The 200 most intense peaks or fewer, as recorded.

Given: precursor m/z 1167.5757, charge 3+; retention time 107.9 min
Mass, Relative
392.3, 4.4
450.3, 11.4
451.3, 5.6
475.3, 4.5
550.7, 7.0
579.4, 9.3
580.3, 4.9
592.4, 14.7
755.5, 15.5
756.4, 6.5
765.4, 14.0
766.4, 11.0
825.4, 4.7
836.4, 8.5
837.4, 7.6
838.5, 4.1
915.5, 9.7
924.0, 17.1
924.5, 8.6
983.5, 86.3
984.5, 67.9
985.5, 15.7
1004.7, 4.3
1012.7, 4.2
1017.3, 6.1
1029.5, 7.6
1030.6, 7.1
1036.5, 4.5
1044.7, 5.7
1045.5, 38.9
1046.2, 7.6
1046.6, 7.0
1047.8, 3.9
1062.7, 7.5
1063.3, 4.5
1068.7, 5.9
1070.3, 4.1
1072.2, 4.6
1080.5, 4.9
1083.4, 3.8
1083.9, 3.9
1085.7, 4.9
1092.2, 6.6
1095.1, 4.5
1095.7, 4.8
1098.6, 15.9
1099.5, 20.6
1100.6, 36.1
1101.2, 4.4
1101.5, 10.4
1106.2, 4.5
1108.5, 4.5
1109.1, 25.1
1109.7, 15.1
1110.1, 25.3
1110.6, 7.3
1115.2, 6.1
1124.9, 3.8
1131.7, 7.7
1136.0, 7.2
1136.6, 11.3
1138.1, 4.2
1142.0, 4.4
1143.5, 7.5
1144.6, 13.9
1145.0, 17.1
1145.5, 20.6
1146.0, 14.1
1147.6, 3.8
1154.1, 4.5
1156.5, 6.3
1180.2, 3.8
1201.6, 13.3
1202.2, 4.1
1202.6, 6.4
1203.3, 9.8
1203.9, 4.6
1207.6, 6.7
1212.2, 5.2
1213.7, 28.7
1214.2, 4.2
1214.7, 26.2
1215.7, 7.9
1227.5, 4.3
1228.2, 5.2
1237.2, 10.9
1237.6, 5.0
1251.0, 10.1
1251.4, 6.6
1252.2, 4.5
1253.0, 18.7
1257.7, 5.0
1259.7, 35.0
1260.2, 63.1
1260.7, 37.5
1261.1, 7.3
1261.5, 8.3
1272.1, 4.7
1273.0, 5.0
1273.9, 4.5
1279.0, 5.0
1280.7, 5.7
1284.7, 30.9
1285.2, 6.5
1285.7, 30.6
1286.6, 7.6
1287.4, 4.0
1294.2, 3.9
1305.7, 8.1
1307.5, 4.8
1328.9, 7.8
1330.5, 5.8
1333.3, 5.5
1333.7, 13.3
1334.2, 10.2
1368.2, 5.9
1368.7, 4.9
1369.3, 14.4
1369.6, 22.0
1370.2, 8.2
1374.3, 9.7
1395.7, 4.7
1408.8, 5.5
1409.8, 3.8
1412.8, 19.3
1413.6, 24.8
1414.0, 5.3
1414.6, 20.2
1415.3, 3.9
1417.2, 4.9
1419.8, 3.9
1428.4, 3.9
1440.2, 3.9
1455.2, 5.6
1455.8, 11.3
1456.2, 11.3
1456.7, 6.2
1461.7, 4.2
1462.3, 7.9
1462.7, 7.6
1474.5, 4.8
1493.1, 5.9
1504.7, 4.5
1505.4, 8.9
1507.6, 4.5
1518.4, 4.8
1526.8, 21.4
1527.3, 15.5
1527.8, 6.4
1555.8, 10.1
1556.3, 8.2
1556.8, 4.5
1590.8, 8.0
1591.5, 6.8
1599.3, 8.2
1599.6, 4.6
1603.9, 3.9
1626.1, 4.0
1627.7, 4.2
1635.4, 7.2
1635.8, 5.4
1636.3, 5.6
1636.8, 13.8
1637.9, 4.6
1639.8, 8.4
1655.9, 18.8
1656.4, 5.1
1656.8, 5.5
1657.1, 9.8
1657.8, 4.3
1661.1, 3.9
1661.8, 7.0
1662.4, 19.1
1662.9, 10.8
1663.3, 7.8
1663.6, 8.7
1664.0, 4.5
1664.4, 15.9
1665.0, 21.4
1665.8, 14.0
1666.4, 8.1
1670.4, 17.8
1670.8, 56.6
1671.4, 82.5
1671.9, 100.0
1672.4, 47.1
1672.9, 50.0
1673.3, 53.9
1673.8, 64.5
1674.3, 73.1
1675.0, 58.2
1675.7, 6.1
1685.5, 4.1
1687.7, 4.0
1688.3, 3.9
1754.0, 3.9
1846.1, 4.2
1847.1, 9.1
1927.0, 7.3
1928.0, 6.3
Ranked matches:
1. (tmtpro)-STVYC(cam)NAIAQGGEK(tmtpro)EWDFAWEQFR (confidence 0.99)
PTMs: a TMTpro tag on the N-terminus, carbamidomethylation on C5 and a TMTpro tag on K14; Molecular formula: C146[13C]14H232N36[15N]4O46S; Theoretical neutral mass: 3499.7116 Da; Mass error: -1.8 ppm; Matched intensity: 23%; Backbone bonds with an ion: 17 of 23; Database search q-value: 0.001; Protein: Aminopeptidase (ANPEP, F6VKN1); Location: 793-816; Measured neutral mass: 3499.705 Da; Order taken from the database: T2-V3, A9-Q10, E15-W16, Q22-R24
Matched peaks: 392.3 -> b1, 450.3 -> y3, 475.3 -> b2-H2O, 579.4 -> y4, 592.4 -> b3, 755.5 -> b4, 756.4 -> b4 13C, 765.4 -> y5, 836.4 -> y6, 915.5 -> b5, 983.5 -> y7, 984.5 -> y7 13C, 1029.5 -> b6, 1045.5 -> y14 2+, 1080.5 -> y8-H2O, 1098.6 -> y8, 1100.6 -> b7, 1109.1 -> y15 2+ or b15 2+, 1145.0 -> y16 2+, 1213.7 -> b8, 1259.7 -> b17 2+, 1284.7 -> y9 or b9, 1368.7 -> b19 2+, 1412.8 -> b10, 1413.6 -> y10, 1455.2 -> y21 2+, 1526.8 -> b12, 1655.9 -> b13

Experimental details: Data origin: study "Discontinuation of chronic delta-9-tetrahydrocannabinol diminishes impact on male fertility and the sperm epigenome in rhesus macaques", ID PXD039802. The biological source of the sample is Macaca mulatta. Conditions of this sample: run type: fraction series; material: seminal fluid; mixed conditions: pre-THC, moderate THC, heavy THC and post-discontinuation samples plus pooled reference. The protease used was trypsin. Instrument: Orbitrap Fusion. Expect fragment mass errors of up to 0.5 m/z.